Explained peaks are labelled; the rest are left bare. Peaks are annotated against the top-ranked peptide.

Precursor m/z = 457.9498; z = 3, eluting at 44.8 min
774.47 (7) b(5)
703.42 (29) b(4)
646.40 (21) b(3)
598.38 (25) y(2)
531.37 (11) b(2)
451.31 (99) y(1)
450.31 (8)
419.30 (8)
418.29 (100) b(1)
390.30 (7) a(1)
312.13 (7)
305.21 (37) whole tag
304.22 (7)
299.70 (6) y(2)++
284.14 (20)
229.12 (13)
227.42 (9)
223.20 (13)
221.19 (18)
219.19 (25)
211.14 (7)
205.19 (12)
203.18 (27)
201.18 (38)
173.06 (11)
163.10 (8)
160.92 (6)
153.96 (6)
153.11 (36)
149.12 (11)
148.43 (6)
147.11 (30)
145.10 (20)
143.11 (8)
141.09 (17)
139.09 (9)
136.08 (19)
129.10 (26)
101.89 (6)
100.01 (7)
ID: [iTRAQ8plex]-LLDGAFK[iTRAQ8plex]
Conf.: high
Runners-up: nothing close
Modifications: an iTRAQ 8-plex tag on the N-terminus and an iTRAQ 8-plex tag on K7
Formula: C50[13C]14H106N14[15N]2O16
Precursor mass error: -7.8 ppm
Backbone bonds with an ion: 6 of 6
Precursor neutral mass: 1370.828 Da

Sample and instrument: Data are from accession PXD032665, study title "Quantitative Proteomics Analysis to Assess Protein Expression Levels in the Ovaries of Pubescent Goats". Species sampled: Capra hircus. Sample details: strain: Anhui white goat; material: ovary; itraq mix: prepubertal and pubertal ovaries. Digestion enzyme: trypsin. Spectra from Q Exactive HF.